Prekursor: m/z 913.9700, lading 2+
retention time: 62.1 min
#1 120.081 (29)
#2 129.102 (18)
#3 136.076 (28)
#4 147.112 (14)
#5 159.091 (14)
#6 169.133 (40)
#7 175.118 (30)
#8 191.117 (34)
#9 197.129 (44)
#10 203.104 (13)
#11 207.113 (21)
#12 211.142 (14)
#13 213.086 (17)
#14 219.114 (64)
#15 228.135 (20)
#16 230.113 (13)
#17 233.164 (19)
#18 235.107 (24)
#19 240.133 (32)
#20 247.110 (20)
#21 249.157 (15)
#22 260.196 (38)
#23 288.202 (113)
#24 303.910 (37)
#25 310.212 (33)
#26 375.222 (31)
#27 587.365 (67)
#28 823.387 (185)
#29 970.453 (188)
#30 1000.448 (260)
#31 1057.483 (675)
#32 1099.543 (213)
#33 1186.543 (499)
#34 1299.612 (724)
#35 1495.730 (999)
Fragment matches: y1+ at 175.118; y2+ at 288.202; y7+ at 823.387; y8+ at 970.453; y9+ at 1057.483; y10+ at 1186.543; y11+ at 1299.612; y13+ at 1495.730; b2+ at 219.114; a2+ at 191.117; internal-PV-CO at 169.133; internal-PV at 197.129; internal-SF-CO at 207.113; internal-LP at 211.142; internal-SF at 235.107; internal-LPV at 310.212; immonium F at 120.081
Hits:
1. AFLPVIESFGFESDLR | very strong, 99%
Modified residues: none
Chemical formula: C86H127N19O25
Calculated monoisotopic mass: 1825.9251 Da
Mass error: +0.2 ppm
Bond coverage: 9 of 15
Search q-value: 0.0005
From protein: SNU114 homolog (PPAR00522_LOCUS5421, A0A7S0YGH6)
Protein positions: 457-472
Precursor neutral mass: 1825.925 Da
Residues the ladder does not order: A1-F2, P4-V5, G10-D14

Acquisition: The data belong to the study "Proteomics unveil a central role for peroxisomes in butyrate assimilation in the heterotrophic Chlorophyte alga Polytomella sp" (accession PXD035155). The sample originates from Polytomella sp. SAG 198.80. Conditions of this sample: strain: SAG 198.80; material: cells; medium: HAP medium with acetate (1 gC/L); time: exponential growth phase. Digestion was done with trypsin. Measured on Q Exactive HF.